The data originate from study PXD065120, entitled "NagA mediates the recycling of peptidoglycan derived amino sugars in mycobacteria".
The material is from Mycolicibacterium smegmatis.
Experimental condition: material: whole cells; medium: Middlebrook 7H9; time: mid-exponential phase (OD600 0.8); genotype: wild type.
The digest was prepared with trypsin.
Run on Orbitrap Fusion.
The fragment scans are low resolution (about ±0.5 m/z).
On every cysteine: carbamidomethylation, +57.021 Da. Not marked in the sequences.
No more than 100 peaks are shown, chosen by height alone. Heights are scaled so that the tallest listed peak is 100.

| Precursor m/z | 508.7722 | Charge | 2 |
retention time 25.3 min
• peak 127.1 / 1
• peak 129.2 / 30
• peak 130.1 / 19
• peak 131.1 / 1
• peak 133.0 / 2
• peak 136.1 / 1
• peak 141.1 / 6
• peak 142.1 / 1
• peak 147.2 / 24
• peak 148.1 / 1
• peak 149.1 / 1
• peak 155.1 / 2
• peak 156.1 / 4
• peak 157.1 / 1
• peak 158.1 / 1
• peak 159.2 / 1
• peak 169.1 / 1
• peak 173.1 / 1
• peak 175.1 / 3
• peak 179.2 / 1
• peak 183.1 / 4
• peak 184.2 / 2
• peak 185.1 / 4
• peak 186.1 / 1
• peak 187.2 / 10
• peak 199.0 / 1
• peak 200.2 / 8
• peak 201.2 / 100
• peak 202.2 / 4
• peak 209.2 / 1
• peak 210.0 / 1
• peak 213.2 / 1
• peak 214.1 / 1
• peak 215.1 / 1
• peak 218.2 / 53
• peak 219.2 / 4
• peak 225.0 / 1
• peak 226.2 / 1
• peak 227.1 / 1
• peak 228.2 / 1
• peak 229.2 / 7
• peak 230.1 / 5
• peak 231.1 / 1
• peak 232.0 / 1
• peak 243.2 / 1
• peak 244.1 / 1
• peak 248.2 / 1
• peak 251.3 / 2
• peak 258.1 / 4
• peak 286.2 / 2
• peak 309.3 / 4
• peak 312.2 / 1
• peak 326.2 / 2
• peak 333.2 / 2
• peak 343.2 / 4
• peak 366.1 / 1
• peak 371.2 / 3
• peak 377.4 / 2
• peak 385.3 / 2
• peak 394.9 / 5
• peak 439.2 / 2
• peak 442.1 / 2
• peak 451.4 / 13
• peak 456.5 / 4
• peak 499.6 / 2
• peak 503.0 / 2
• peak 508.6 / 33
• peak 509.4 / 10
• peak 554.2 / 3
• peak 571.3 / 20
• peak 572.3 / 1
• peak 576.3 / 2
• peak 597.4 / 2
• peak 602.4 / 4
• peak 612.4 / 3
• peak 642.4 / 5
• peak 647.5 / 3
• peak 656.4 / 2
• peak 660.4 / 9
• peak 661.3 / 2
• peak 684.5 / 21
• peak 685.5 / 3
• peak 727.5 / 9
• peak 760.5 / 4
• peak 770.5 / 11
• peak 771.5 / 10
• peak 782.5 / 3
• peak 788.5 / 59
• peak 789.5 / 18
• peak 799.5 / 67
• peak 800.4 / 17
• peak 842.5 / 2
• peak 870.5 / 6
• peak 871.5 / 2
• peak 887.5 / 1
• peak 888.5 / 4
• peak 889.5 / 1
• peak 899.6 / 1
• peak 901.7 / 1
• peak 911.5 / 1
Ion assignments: 147.2 y1 +K, 218.2 y2 +A, 602.4 y5 +RLD, 788.5 y7 +GE, 394.9 y7 2+, 451.4 y8 2+ +I, 229.2 b2 +DI, 286.2 b3 +G, 571.3 b5 +ER, 684.5 b6 +L, 799.5 b7 +D, 870.5 b8 +A, 129.2 y1-H2O, 200.2 y2-H2O, 770.5 y7-H2O, 782.5 b7-NH3, 201.2 a2, 656.4 a6, 572.3 b5 isotope, 685.5 b6 isotope, 789.5 y7 isotope, 800.4 b7 isotope, 871.5 b8 isotope
Peptide call: DIGERLDAK
Certainty: secure
Next best: nothing close
PTMs: none | Elemental formula: C42H73N13O16 | Calculated monoisotopic mass: 1015.5298 Da | Precursor mass error: +0.0 ppm | Explained intensity: 67% | Backbone bonds with an ion: 8 of 8 | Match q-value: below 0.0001 | Protein: Pyruvate kinase (pyk, I7GAS3) | Position in protein: 360-368 | Taxon: Mycolicibacterium smegmatis | Measured neutral mass: 1015.530 Da | Stretches of unproven order: none